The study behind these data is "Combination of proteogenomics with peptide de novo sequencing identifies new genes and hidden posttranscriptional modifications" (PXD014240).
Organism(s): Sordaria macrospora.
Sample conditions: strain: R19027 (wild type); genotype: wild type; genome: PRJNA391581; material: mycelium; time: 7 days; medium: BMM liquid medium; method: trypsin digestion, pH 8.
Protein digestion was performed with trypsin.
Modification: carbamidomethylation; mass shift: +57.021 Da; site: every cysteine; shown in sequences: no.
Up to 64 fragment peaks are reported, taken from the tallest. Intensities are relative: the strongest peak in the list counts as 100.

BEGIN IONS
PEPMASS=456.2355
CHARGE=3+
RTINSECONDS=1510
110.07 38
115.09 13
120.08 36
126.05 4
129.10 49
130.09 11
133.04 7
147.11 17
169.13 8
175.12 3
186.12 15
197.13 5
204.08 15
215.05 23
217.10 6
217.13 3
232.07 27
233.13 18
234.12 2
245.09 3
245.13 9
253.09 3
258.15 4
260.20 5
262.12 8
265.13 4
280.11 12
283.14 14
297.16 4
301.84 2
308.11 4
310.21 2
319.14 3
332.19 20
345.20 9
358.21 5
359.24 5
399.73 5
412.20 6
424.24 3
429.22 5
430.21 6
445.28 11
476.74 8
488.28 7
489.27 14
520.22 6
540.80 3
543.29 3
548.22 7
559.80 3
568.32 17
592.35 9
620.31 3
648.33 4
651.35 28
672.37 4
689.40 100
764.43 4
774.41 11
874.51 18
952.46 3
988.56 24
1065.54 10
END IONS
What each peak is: 689.40 (y6), 129.10 (y1-18), 120.08 (immonium F), 232.07 (b2), 988.56 (y9), 332.19 (y3), 874.51 (y8), 568.32 (y10^2+), 147.11 (y1), 204.08 (a2), 186.12 (internal GK), 280.11 (internal CF-28), 130.09 (y1-17), 445.28 (y4), 592.35 (y5), 245.13 (internal PF), 345.20 (y6^2+), 262.12 (internal FN), 133.04 (immonium C(cam)), 358.21 (internal PFI), 258.15 (y2-17), 648.33 (y11^2+), 672.37 (y6-17), 308.11 (internal CF), 217.13 (internal PF-28), 559.80 (y10-17^2+), 543.29 (internal PFIGQ), 319.14 (internal FNG), 234.12 (internal FN-28)
Putative peptide: ACFNGKPFIGQK (prob. 0.99)
Modifications: only the fixed ones | Chemical formula: C62H95N17O16S | Monoisotopic mass: 1365.6863 Da | Precursor mass error: -1.2 ppm | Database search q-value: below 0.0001 | Organism: Sordaria macrospora | Order not fixed by the main ion series: G5-K6, G10-Q11
Likely co-fragmented peptide: HDASHPPPLIHMPSSAK/4 at m/z 456.23, with 253.09 (b2), 489.27 (y5), 548.22 (b5), 620.31 (y6), 952.46 (b9)